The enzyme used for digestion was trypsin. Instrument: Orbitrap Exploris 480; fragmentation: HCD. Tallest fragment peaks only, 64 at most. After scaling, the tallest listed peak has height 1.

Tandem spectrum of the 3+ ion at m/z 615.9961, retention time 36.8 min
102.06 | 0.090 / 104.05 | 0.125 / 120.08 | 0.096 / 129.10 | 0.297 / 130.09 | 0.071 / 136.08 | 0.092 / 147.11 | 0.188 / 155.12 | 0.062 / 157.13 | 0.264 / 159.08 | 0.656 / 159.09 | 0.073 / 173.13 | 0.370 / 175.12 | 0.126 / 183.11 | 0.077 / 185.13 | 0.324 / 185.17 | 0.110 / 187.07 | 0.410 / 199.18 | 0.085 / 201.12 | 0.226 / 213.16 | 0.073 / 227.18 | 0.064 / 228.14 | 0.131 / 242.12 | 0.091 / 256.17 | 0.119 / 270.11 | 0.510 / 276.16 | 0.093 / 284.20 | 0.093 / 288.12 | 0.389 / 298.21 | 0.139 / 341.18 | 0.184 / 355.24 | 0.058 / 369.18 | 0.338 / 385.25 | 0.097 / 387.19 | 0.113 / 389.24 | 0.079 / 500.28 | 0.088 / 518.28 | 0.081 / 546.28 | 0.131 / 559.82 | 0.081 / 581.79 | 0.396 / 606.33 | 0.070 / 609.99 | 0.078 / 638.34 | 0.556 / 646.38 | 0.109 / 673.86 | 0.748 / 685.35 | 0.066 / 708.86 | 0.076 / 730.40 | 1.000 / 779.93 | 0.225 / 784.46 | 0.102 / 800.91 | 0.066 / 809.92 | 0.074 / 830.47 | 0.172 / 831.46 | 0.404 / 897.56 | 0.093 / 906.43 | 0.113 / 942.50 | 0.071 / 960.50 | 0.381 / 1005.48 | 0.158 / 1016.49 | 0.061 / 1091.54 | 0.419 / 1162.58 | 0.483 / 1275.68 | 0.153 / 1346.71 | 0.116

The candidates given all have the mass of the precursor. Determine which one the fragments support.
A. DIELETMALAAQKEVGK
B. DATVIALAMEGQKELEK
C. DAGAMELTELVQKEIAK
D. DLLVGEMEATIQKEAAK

B, i.e. DATVIALAMEGQKELEK.

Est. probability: 0.99
Peak labels:
102.06	Imm-E
104.05	Imm-M
129.10	y1-H2O
130.09	y1-NH3
147.11	y1
157.13	internal-IA-CO
159.08	a2
173.13	internal-TV-CO
183.11	internal-TV-H2O
185.13	internal-IA
185.17	internal-VI-CO
187.07	b2
201.12	internal-TV
213.16	internal-VI
256.17	internal-ALA
270.11	b3-H2O
276.16	y2
284.20	internal-VIA
288.12	b3
298.21	internal-IAL
369.18	b4-H2O
385.25	internal-ATVI
389.24	y3
500.28	b5
518.28	y4
546.28	y9²⁺
581.79	y10²⁺
609.99	precursor-H2O³⁺
638.34	y11²⁺
646.38	y5
673.86	y12²⁺
730.40	y13²⁺
779.93	y14²⁺
830.47	y15²⁺
831.46	y7
942.50	y8-H2O
960.50	y8
1091.54	y9
1162.58	y10
1275.68	y11
1346.71	y12